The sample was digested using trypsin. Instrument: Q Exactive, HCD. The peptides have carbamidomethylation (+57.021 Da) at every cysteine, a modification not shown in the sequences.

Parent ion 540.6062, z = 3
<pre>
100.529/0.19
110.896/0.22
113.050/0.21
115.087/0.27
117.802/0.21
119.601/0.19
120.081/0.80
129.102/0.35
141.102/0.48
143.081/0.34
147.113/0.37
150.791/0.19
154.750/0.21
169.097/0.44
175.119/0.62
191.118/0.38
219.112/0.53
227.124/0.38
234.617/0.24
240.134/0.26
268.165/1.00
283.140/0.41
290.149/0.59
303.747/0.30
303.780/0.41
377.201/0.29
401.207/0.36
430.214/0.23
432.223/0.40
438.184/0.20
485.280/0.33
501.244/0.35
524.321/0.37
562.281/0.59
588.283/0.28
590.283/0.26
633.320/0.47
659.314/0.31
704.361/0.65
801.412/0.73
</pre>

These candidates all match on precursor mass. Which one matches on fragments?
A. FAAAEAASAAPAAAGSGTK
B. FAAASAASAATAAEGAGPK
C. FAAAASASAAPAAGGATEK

C = FAAAASASAAPAAGGATEK.

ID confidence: 99%
Peak annotations: 115.087 [internal-AA-CO], 120.081 [immonium F], 129.102 [y1-H2O], 141.102 [internal-AP-CO], 143.081 [internal-AA], 147.113 [y1], 169.097 [internal-AP], 191.118 [a2], 219.112 [b2], 240.134 [internal-AAP], 290.149 [b3], 377.201 [y3], 401.207 [y9++], 432.223 [b5], 501.244 [b6-H2O], 562.281 [y6], 590.283 [b7], 633.320 [y7], 659.314 [b8-H2O], 704.361 [y8], 801.412 [y9]